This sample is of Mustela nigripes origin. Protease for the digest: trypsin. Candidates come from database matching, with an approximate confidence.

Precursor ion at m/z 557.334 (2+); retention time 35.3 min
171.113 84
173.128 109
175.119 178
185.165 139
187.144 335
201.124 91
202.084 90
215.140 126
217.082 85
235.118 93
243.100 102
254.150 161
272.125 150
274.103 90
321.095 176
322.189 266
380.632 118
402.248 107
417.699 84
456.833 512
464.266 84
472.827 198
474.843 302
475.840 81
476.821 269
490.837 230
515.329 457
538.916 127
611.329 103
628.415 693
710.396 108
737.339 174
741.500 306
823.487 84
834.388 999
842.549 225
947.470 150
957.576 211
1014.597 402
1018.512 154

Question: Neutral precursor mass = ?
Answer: 1112.653 Da, where the mass equals 2 times (m/z − 1.00728).

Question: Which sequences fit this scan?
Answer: VGDTLILNLR (prob. 0.99)

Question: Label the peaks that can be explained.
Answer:
y5	628.42
y4	515.33
y9	1014.60
y6	741.50
y7	842.55
y8	957.58
y1	175.12
b3	272.13
y3	402.25
internal GDT	274.10

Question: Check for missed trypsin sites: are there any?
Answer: None.

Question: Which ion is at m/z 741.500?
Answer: That's y6 at m/z 741.500, in other words the last 6 residues (LILNLR), charge 1+.

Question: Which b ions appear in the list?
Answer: b3.